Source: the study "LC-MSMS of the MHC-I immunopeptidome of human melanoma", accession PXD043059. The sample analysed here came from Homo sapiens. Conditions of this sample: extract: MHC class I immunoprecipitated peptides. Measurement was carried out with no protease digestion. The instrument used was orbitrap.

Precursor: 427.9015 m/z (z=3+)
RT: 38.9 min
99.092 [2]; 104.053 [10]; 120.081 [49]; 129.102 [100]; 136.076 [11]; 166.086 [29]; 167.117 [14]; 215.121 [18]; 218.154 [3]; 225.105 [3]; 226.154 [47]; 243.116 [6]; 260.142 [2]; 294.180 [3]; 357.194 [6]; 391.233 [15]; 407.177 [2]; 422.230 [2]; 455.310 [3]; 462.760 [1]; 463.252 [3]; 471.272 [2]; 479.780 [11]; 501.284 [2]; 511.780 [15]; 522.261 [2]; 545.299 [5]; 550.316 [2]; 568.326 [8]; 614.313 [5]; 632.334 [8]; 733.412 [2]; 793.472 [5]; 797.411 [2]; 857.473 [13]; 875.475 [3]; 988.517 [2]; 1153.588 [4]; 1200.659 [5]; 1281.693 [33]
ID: KMPKM[Oxidation]KMPKF
Probability correct: 85%
Other contenders: KMPKMKM[Oxidation]PKF (15%)
The peaks do not settle the modification site.
Matched intensity: 45%
Backbone bonds with an ion: 7 of 9
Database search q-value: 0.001
Protein match: Neuroblast differentiation-associated protein AHNAK (AHNAK, Q09666)
Organism: Homo sapiens
Precursor neutral mass: 1280.683 Da
Fragment annotation under the best match:
imm. F 120.081
precursor 1281.693
y1 166.086
y8++ 511.780
y3 391.233
y8-CH4SO++ 479.780
imm. M 104.053
b5-CH4SO 568.326
b3 357.194
b2-NH3 243.116
b5-H2O 614.313
y9 1153.588
y2 294.180
y7++ 463.252
y6 797.411
b2 260.142
b8 988.517
M[Oxidation]KM internal 407.177
precursor-NH3+++ 422.230
PKM[Oxidation]K internal 501.284